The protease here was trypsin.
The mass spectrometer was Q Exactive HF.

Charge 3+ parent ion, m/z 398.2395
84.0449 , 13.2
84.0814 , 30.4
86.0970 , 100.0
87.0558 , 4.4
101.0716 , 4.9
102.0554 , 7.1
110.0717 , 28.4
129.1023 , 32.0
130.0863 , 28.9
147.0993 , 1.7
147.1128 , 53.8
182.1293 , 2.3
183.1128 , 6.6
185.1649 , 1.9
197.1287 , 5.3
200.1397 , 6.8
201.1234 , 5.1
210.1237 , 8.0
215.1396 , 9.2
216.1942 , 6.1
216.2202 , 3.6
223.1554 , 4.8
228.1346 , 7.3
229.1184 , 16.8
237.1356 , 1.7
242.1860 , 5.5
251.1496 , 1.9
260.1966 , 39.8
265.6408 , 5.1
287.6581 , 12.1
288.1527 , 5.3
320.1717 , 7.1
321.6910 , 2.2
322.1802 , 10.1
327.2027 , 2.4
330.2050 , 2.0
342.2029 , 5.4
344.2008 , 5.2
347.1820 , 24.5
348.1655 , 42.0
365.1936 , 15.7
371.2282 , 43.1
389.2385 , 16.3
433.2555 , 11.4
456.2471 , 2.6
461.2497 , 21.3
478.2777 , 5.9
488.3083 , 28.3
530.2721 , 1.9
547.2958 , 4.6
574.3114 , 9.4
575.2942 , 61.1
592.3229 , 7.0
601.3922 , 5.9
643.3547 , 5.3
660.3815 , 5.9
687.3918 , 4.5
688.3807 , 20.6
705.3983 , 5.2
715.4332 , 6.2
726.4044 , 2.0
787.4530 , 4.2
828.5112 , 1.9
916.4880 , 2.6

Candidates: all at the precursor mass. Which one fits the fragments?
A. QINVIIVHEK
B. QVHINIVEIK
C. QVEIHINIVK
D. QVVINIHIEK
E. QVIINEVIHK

It's B: QVHINIVEIK.

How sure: confident, 99%
Peak assignments: 84.0449 imm(E-H2O), 84.0814 imm(K-NH3), 86.0970 imm(L/I), 87.0558 imm(N), 101.0716 a1, 102.0554 imm(E), 110.0717 imm(H), 129.1023 y1-H2O, 130.0863 y1-NH3, 147.1128 y1, 200.1397 a2, 201.1234 internal VE-CO, 210.1237 b2-H2O, 223.1554 internal HI-CO, 228.1346 b2, 229.1184 internal VE, 237.1356 internal VH, 242.1860 y2-H2O, 251.1496 internal HI, 260.1966 y2, 287.6581 b5-H2O++, 288.1527 b5-NH3++, 327.2027 internal NIV, 342.2029 internal IVE, 344.2008 b6-H2O++, 347.1820 b3-H2O, 348.1655 b3-NH3, 365.1936 b3, 371.2282 y3-H2O, 389.2385 y3, 456.2471 internal NIVE, 461.2497 b4-NH3, 478.2777 b4, 488.3083 y4, 574.3114 b5-H2O, 575.2942 b5-NH3, 592.3229 b5, 601.3922 y5, 687.3918 b6-H2O, 688.3807 b6-NH3, 705.3983 b6, 715.4332 y6, 787.4530 b7-NH3, 828.5112 y7, 916.4880 b8-NH3